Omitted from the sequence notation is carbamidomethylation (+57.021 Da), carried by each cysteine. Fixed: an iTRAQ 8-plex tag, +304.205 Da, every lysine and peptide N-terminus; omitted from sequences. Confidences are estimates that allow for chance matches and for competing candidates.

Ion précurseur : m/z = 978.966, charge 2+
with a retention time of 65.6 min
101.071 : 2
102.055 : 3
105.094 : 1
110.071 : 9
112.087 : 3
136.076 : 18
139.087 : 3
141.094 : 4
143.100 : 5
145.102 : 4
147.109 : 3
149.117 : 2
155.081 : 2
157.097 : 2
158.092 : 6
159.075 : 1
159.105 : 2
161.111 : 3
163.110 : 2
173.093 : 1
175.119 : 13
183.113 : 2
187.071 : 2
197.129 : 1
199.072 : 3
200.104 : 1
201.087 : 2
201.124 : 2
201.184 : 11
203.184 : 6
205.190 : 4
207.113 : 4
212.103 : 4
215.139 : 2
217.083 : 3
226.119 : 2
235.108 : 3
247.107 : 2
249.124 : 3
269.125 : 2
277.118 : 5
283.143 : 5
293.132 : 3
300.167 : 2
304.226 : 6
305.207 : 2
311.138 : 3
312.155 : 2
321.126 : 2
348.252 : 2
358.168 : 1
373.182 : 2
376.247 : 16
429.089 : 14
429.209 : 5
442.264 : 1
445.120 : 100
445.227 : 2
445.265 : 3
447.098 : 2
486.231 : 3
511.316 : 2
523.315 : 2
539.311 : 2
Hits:
1. AYFELSEYM(ox)QAER, probability 0.90
Calculated monoisotopic mass: 1955.9242 Da
Explained intensity: 22%
Bond coverage: 3 of 12
Source protein: Cell division cycle protein 27 homolog (Cdc27, Q4V8A2)
Protein positions: 508-520
Observed mass: 1955.917 Da
Order not fixed by the main ion series: F3-E12
Peaks accounted for: 175.119 [y1]; 376.247 [b1]; 539.311 [b2]; 158.092 [y1-NH3]; 358.168 [y3-NH3]; 486.231 [y4-NH3]; 348.252 [a1]; 511.316 [a2]; 101.071 [immonium Q]; 102.055 [immonium E]; 112.087 [immonium R-NH3]; 136.076 [immonium Y]; 305.207 [whole tag]

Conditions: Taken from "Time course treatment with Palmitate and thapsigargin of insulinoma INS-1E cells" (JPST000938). The specimen is from Rattus rattus. The sample: material: INS-1E insulinoma cells; strain: INS-1E. The protease here was trypsin. Acquired on LTQ Orbitrap Velos with HCD.